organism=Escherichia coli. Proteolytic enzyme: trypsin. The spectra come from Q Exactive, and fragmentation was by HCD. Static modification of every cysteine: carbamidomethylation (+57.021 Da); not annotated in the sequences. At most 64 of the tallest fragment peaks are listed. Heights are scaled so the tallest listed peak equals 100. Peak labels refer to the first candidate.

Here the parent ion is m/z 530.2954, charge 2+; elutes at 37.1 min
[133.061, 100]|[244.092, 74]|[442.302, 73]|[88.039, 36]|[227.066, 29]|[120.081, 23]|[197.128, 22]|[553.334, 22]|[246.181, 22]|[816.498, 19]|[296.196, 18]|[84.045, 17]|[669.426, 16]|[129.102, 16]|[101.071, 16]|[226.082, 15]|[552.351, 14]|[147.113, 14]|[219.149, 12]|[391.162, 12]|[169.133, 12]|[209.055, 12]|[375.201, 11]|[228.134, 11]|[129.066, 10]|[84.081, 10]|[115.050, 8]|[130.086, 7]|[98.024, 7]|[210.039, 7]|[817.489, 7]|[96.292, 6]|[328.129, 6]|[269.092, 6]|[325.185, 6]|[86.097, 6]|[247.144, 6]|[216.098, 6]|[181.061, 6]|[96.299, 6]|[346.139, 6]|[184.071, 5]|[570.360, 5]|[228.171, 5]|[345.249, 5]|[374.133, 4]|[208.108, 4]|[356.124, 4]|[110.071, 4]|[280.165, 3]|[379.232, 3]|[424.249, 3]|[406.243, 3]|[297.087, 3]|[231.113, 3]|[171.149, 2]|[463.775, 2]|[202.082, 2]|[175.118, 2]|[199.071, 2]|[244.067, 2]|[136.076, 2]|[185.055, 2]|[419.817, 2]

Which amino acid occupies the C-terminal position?
It is lysine (K).

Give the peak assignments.
Q-NH3 immonium (84.045) | K-NH3 immonium (84.081) | a1+ (88.039) | Q immonium (101.071) | F immonium (120.081) | y1-H2O+ (129.102) | y1-NH3+ (130.086) | y1+ (147.113) | internal-PV-CO (169.133) | internal-PV (197.128) | a2+ (216.098) | internal-FV-CO (219.149) | b2-H2O+ (226.082) | b2-NH3+ (227.066) | internal-VQ (228.134) | y2-H2O+ (228.171) | b2+ (244.092) | y2+ (246.181) | internal-FV (247.144) | internal-PVV (296.196) | internal-VQP (325.185) | y3+ (345.249) | b3-NH3+ (374.133) | internal-QFV (375.201) | b3+ (391.162) | y4+ (442.302) | y5-NH3+ (553.334) | y5+ (570.360) | y6+ (669.426) | y7+ (816.498)

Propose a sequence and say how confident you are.
DQFVQPVVK, 0.99

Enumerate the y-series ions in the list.
y1, y2, y3, y4, y5, y6 and y7.

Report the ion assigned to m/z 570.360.
At m/z 570.360: y5+, corresponding to the last 5 residues (QPVVK), charge 1+.

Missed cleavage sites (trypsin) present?
There are none.